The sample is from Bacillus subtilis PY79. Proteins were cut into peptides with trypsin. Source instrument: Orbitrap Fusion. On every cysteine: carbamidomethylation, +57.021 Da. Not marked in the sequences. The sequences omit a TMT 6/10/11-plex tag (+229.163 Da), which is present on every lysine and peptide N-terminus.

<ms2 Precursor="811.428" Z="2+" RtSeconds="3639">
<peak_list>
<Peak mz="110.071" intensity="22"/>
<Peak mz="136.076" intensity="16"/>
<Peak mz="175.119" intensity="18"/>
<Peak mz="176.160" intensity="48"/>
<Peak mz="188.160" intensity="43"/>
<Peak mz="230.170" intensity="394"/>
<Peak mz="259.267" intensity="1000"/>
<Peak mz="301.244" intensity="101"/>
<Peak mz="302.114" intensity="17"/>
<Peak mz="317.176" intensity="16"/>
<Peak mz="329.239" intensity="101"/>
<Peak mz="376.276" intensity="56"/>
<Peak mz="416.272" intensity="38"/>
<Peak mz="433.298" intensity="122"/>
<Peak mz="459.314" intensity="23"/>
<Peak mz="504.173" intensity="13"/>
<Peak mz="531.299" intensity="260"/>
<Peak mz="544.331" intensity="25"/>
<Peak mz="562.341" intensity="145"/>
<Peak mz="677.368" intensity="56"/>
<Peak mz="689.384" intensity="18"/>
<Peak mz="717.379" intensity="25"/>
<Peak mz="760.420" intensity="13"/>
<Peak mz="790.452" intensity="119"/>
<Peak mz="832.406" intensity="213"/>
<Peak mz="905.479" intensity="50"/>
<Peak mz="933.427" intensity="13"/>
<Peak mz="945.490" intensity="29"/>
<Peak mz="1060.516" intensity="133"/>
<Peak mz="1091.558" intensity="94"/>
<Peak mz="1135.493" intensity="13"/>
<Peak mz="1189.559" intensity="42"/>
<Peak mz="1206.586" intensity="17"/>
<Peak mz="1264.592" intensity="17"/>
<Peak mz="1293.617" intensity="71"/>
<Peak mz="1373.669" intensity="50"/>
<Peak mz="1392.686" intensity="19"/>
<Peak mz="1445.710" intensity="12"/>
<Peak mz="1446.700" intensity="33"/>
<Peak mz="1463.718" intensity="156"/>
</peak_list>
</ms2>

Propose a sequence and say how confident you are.
VSDWDLDEGK
Confidence: 0.99

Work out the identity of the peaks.
tag ion 230.170, a1 301.244, int(DW) 302.114, b1 329.239, y1 376.276, b2 416.272, y2 433.298, int(SDWD) 504.173, b3 531.299, y3-H2O 544.331, y3 562.341, y4 677.368, a4 689.384, b4 717.379, y5 790.452, b5 832.406, y6 905.479, b6 945.490, b7 1060.516, y7 1091.558, b8 1189.559, y8 1206.586, y9 1293.617